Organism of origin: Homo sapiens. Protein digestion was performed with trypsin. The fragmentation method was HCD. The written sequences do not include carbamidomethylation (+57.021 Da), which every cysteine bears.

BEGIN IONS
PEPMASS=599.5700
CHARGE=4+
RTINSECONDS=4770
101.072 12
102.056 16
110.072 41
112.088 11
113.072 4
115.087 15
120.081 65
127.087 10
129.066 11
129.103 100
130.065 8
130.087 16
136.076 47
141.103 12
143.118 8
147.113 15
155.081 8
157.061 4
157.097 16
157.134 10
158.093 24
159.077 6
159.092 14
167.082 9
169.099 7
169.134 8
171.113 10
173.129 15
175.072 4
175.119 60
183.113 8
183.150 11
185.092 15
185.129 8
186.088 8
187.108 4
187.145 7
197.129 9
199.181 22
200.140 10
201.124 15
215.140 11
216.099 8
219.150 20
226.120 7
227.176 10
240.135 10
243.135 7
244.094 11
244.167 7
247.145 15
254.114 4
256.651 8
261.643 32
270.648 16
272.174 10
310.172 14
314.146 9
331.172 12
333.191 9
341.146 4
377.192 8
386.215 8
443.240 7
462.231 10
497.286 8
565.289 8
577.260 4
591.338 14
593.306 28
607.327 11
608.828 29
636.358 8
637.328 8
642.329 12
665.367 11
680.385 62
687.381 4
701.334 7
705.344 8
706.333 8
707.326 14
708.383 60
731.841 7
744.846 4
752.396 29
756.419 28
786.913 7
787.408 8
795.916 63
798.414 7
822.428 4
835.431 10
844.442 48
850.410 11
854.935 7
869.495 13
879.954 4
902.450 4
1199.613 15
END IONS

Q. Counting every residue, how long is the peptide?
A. The peptide has 23 residues.

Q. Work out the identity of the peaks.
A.
175.119 y1 +R
593.306 y5
850.410 y7 +QE
608.828 y10++ +PIR
665.367 y11++ +L
752.396 y13++ +SS
795.916 y14++ +S
844.442 y15++ +P
879.954 y16++ +A
159.077 b2 +TG
386.215 b4 +AR
443.240 b5 +G
270.648 b6++ +P
708.383 b8 +PA
158.093 y1-NH3
1199.613 y10-NH3
786.913 y14-H2O++
835.431 y15-H2O++
261.643 b6-H2O++
310.172 b7-H2O++
787.408 b9-H2O
680.385 a8
101.072 immonium Q
102.056 immonium E
112.088 immonium R-NH3
120.081 immonium F

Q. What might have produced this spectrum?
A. TGARGPPAPSSSLPIRQEPSSFR, very high